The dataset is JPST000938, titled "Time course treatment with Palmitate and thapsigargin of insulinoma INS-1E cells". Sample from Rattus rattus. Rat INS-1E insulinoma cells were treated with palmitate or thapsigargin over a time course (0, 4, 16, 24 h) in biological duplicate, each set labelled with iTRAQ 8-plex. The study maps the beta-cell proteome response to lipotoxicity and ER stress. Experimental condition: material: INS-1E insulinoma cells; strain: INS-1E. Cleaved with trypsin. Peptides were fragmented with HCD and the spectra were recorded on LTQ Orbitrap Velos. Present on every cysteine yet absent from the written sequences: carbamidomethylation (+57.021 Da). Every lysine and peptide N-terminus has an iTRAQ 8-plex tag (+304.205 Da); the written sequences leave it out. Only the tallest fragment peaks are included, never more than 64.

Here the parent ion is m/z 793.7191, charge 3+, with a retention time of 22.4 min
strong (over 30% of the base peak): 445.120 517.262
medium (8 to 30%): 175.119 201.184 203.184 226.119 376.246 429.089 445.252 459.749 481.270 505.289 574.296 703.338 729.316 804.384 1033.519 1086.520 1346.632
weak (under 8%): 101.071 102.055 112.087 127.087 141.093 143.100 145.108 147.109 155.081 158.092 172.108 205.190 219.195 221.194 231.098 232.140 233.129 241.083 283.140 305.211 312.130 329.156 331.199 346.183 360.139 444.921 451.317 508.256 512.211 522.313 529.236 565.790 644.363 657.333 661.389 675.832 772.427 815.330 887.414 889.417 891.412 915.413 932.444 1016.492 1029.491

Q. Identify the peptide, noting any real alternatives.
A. AERQEDPYGPQTEEVNGR, 99%

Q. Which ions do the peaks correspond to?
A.
ion	m/z
Imm-Q	101.071
Imm-E	102.055
Imm-R-NH3	112.087
internal-GP-CO	127.087
internal-GP	155.081
y1-NH3	158.092
y1	175.119
internal-PQ	226.119
internal-TE	231.098
y2	232.140
internal-GPQ	283.140
intact tag	305.211
y3-NH3	329.156
b3++	331.199
y3	346.183
internal-TEE	360.139
b1	376.246
y4	445.252
b5++	459.749
b2	505.289
b6-H2O++	508.256
b6++	517.262
internal-RQED	529.236
b7++	565.790
y5	574.296
b3-NH3	644.363
b3	661.389
b9++	675.832
y6	703.338
b4-NH3	772.427
y7	804.384
y8-NH3	915.413
y8	932.444
b6-NH3	1016.492
y9	1029.491
b6	1033.519
y10	1086.520
y12	1346.632

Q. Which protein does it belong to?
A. NF-kappa-B-repressing factor (Nkrf, A0A0U1RRZ3, Rattus norvegicus), residues 165 to 182; it is shared, with other genes numbering 1.

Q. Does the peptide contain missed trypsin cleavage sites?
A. No cut occurred after R3, so the count is 1.

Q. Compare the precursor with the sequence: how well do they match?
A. The m/z should be 793.7208 in theory, so the error is -2.1 ppm.

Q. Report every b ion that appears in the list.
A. b1, b2, b3, b5, b6, b7 and b9.